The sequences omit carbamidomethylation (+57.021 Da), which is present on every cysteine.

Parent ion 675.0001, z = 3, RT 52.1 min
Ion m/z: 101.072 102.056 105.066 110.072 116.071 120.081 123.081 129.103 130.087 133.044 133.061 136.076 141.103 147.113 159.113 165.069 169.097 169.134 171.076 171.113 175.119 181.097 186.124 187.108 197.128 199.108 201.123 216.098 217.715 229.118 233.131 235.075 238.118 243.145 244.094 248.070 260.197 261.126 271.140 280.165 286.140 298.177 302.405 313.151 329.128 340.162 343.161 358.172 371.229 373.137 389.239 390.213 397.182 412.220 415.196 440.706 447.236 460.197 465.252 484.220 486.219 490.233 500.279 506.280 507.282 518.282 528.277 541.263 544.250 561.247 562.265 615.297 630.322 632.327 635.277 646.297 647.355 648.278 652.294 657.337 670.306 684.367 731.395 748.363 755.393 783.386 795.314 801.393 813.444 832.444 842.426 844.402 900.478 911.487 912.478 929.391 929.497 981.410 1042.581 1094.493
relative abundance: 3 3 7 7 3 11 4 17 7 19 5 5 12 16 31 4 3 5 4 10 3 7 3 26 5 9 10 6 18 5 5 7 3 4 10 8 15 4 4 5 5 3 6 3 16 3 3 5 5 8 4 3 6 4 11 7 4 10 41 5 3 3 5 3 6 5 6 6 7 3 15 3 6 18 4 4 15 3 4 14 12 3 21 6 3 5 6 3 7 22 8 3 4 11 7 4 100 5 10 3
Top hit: VSCGK(gg)TSM(ox)LPTVNEELK
Probability: 0.99
Mods: a diglycine remnant of ubiquitin on K5 and oxidation on M8; Monoisotopic mass: 2021.9762 Da; Precursor mass error: +1.1 ppm; Explained intensity: 63%; Bonds covered: 11 of 16; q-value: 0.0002; Protein: Calcium homeostasis modulator protein 5 (CALHM5, Q8N5C1); Location: 156-172; Protein's organism: Homo sapiens; Precursor neutral mass: 2021.978 Da; Residues the ladder does not order: V1-S2, C3-K5, T6-M8
Fragment annotation: 929.497 -> y(8); 465.252 -> y(8)²⁺; 159.113 -> a(2); 187.108 -> b(2); 832.444 -> y(7); 731.395 -> y(6); 133.044 -> C(cam) immonium; 632.327 -> y(5); 129.103 -> y(1)-H2O; 147.113 -> y(1); 329.128 -> b(3)-H2O; 260.197 -> y(2); 670.306 -> internal-PTVNEE; 911.487 -> y(8)-H2O; 171.113 -> internal-PT-CO; 460.197 -> internal-CGK(gg); 201.123 -> internal-TV; 1042.581 -> y(9); 244.094 -> internal-NE; 199.108 -> internal-PT; 373.137 -> internal-NEE; 248.070 -> internal-SC; 130.087 -> y(1)-NH3; 235.075 -> internal-SM(ox); 912.478 -> y(8)-NH3; 181.097 -> internal-PT-H2O; 541.263 -> internal-PTVNE; 216.098 -> internal-NE-CO; 371.229 -> y(3)-H2O; 280.165 -> internal-PTV-H2O; 981.410 -> b(8); 518.282 -> y(4); 233.131 -> internal-M(ox)L-CO; 646.297 -> b(5); 389.239 -> y(3); 412.220 -> internal-PTVN; 261.126 -> internal-M(ox)L; 298.177 -> internal-PTV; 561.247 -> internal-CGK(gg)T; 615.297 -> y(5)-NH3; 102.056 -> E immonium; 169.097 -> b(2)-H2O; 486.219 -> internal-NEEL; 343.161 -> internal-VNE; 1094.493 -> b(9)

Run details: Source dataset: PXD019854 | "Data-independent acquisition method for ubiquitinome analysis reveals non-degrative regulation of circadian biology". The material is from Homo sapiens. The sample: strain: U2OS; material: cells; treatment: MG132 (proteasome inhibitor); dose: 10 µM; time: 4 h; medium: DMEM with 10% fetal bovine serum; extract: diGly (K-ε-GG) antibody enrichment; fraction: pool P1. The proteins had been digested by trypsin. Instrument: Q Exactive, HCD.